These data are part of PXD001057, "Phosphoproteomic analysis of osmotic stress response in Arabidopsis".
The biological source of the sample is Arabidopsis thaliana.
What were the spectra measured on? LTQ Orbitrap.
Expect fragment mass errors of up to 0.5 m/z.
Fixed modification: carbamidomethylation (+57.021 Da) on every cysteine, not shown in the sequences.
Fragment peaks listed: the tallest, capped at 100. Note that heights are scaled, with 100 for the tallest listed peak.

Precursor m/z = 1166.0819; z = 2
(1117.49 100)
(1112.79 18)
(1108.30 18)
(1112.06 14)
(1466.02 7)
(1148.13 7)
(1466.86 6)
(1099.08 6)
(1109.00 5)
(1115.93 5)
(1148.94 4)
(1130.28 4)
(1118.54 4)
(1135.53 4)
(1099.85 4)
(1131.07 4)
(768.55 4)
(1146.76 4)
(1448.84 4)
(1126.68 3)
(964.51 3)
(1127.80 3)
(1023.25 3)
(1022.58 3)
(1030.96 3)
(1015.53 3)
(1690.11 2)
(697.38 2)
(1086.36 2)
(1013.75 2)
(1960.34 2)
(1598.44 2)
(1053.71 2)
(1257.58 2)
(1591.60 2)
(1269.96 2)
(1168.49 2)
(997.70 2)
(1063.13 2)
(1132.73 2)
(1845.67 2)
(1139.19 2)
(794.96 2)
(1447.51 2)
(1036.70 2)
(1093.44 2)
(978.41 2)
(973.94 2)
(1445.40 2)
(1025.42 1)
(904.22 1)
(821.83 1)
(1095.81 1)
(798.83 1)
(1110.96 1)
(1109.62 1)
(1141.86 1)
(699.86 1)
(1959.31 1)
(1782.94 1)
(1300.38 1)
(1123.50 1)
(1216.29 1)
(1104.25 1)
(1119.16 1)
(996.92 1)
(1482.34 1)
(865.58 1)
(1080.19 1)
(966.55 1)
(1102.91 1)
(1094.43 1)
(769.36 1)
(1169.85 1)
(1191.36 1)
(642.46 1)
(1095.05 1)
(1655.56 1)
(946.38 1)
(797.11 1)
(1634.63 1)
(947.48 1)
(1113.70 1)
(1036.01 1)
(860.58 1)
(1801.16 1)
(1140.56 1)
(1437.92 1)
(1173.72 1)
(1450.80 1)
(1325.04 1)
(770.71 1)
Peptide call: ATDILQGS[Phospho]PVESGPTTPLPDKK, 99%
Formula: C98H164N25O38P | Calculated monoisotopic mass: 2330.1407 Da | Mass error: +3.7 ppm | Explained intensity: 36% | Observed mass: 2330.149 Da | Order not fixed by the main ion series: A1-D3, I4-S12, G13-T16, P17-K22
Peak annotations: [(697.38, "y6+"), (768.55, "b8-H3PO4+"), (769.36, "b8-H3PO4+ isotope"), (964.51, "b10-H3PO4+"), (1022.58, "y19++"), (1030.96, "y20-H3PO4++"), (1053.71, "y10+"), (1117.49, "precursor-H3PO4++"), (1448.84, "y14-NH3+")]